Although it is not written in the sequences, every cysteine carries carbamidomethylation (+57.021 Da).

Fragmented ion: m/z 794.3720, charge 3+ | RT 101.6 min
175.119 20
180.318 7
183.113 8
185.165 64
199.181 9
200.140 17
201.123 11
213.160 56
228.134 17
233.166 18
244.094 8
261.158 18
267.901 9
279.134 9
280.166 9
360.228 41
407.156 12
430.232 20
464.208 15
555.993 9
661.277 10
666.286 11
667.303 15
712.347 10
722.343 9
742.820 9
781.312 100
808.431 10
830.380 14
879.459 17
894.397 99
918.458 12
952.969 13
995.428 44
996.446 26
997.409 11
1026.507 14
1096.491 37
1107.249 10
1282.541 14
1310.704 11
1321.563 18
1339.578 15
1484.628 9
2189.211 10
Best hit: VIFLGDYAYGGETTID[-18.0106]GYSSDR (confidence 40%); else VIFLGDYAYGGETTIDGYSSD[-18.0106]R (confidence 15%); else VIFLGDYAYGGETTIDGYS[-18.0106]SDR (confidence 5%); else VIFLGDYAYGGETTIDGYSS[-18.0106]DR (confidence 5%)
Precursor neutral mass: 2380.094 Da
Peak annotations for the leading candidate: y1 (175.12), y4 (464.21), y7 (781.31), y8 (894.40), y9 (995.43), y10 (1096.49), y12 (1282.54), y13 (1339.58), b2 (213.16), b3 (360.23), b7 (808.43), b8 (879.46), y6-H2O (666.29), y13-H2O (1321.56), y13-H2O^2+ (661.28), y14-H2O (1484.63), y14-H2O^2+ (742.82), a2 (185.17), internal IF-CO (233.17), internal GGE (244.09), internal IF (261.16), internal GDYA (407.16)

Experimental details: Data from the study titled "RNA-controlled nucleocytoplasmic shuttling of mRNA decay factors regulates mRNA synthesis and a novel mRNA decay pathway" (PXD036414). Taxon: Saccharomyces cerevisiae. Conditions of this sample: treatment: anti-FLAG pull-down (bait Xrn1-FLAG); extract: SDS-PAGE in-gel tryptic digest. Peptides were produced with trypsin as the protease. Mass spectrometer Q Exactive, fragmentation HCD.